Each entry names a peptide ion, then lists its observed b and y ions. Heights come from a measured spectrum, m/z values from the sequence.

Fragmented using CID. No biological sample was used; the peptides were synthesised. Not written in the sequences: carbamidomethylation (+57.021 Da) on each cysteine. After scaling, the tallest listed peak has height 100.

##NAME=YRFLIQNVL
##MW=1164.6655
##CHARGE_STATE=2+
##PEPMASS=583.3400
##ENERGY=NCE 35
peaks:
231.170 4 "y2"
290.666 1 "b4²⁺"
320.172 5 "b2"
345.213 4 "y3"
347.208 1 "b5²⁺"
467.240 2 "b3"
468.259 10 "b7²⁺"
473.272 16 "y4"
501.808 1 "y8²⁺"
517.793 100 "b8²⁺"
693.408 25 "b5"
699.440 1 "y6"
821.467 14 "b6"
846.508 5 "y7"
935.510 12 "b7"
1002.609 1 "y8"
1034.578 3 "b8"
END

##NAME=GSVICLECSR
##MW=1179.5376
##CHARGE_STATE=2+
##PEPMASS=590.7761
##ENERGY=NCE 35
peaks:
175.119 2 "y1"
244.129 12 "b3"
262.151 7 "y2"
357.213 17 "b4"
412.673 3 "y6²⁺"
422.182 31 "y3"
469.215 45 "y7²⁺"
517.244 13 "b5"
518.749 15 "y8²⁺"
551.224 41 "y4"
562.265 3 "y9²⁺"
630.328 15 "b6"
664.308 35 "y5"
759.371 15 "b7"
824.339 100 "y6"
919.401 8 "b8"
937.423 27 "y7"
1006.433 5 "b9"
1036.491 1 "y8"
END

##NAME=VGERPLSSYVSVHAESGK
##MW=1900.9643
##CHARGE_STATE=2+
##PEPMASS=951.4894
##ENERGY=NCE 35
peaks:
286.140 1 "b3"
291.166 2 "y3"
420.209 7 "y4"
442.241 7 "b4"
491.246 17 "y5"
539.294 1 "b5"
588.306 5 "b11²⁺"
625.804 3 "y12²⁺"
628.305 38 "y6"
652.378 5 "b6"
682.346 1 "y13²⁺"
706.370 23 "b13²⁺"
727.373 10 "y7"
730.873 2 "y14²⁺"
739.410 3 "b7"
741.889 31 "b14²⁺"
806.410 40 "b15²⁺"
808.923 24 "y15²⁺"
814.405 25 "y8"
826.442 8 "b8"
849.926 31 "b16²⁺"
873.444 4 "y16²⁺"
878.437 26 "b17²⁺"
913.474 10 "y9"
989.505 10 "b9"
1076.537 7 "y10"
1088.573 47 "b10"
1163.569 6 "y11"
1175.605 14 "b11"
1250.601 8 "y12"
1274.674 100 "b12"
1411.733 39 "b13"
1460.738 17 "y14"
1482.770 26 "b14"
1611.812 14 "b15"
1616.839 1 "y15"
1698.845 1 "b16"
1755.866 1 "b17"
END

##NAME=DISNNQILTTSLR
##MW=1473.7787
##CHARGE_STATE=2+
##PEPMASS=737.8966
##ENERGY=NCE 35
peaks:
229.118 3 "b2"
288.203 6 "y2"
316.150 5 "b3"
375.235 25 "y3"
402.253 1 "y7²⁺"
430.193 4 "b4"
466.282 1 "y8²⁺"
476.283 41 "y4"
523.304 4 "y9²⁺"
544.236 8 "b5"
577.330 85 "y5"
580.325 8 "y10²⁺"
623.841 58 "y11²⁺"
672.295 19 "b6"
680.383 14 "y12²⁺"
690.414 100 "y6"
785.379 34 "b7"
803.499 53 "y7"
898.463 29 "b8"
931.557 25 "y8"
999.511 10 "b9"
1045.600 30 "y9"
1100.558 7 "b10"
1159.643 12 "y10"
1187.590 2 "b11"
1246.675 12 "y11"
1300.674 2 "b12"
1359.759 1 "y12"
END

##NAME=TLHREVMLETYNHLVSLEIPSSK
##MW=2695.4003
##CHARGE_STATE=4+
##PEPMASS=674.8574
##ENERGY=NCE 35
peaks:
209.618 1 "y4²⁺"
213.119 1 "b5³⁺"
215.139 3 "b2"
234.145 1 "y2"
246.142 1 "b6³⁺"
266.160 1 "y5²⁺"
319.174 4 "b5²⁺"
321.177 2 "y3"
327.516 1 "b8³⁺"
352.198 2 "b3"
368.709 21 "b6²⁺"
387.224 2 "y7²⁺"
403.899 1 "y11³⁺"
404.213 1 "b10³⁺"
418.230 31 "y4"
430.740 3 "y8²⁺"
434.229 31 "b7²⁺"
441.914 1 "y12³⁺"
458.568 2 "b11³⁺"
480.274 1 "y9²⁺"
490.771 39 "b8²⁺"
496.268 1 "y13³⁺"
496.582 1 "b12³⁺"
508.299 5 "b4"
529.951 3 "y14³⁺"
531.314 20 "y5"
536.816 10 "y10²⁺"
542.268 56 "b13³⁺"
555.292 40 "b9²⁺"
572.965 3 "y15³⁺"
579.963 60 "b14³⁺"
605.816 10 "b10²⁺"
610.660 7 "y16³⁺"
612.986 38 "b15³⁺"
637.342 7 "b5"
654.340 6 "y17³⁺"
660.356 40 "y6"
662.367 14 "y12²⁺"
687.348 1 "b11²⁺"
687.363 1 "y18³⁺"
722.705 12 "b18³⁺"
730.377 2 "y19³⁺"
736.410 11 "b6"
743.899 20 "y13²⁺"
744.369 20 "b12²⁺"
760.400 10 "b19³⁺"
773.440 12 "y7"
782.411 6 "y20³⁺"
794.422 48 "y14²⁺"
812.899 37 "b13²⁺"
821.762 2 "b21³⁺"
828.097 100 "y21³⁺"
850.772 2 "b22³⁺"
858.944 48 "y15²⁺"
860.472 69 "y8"
865.792 2 "y22³⁺"
867.451 15 "b7"
869.441 30 "b14²⁺"
915.486 36 "y16²⁺"
918.975 38 "b15²⁺"
959.541 46 "y9"
962.491 22 "b16²⁺"
980.535 18 "b8"
981.006 18 "y17²⁺"
1019.033 8 "b17²⁺"
1030.540 2 "y18²⁺"
1072.625 7 "y10"
1083.554 31 "b18²⁺"
1095.062 1 "y19²⁺"
1109.577 2 "b9"
1140.096 4 "b19²⁺"
1188.623 1 "b20²⁺"
1209.684 1 "y11"
1210.625 1 "b10"
1241.642 1 "y21²⁺"
1373.688 1 "b11"
1487.731 1 "b12"
1587.838 1 "y14"
END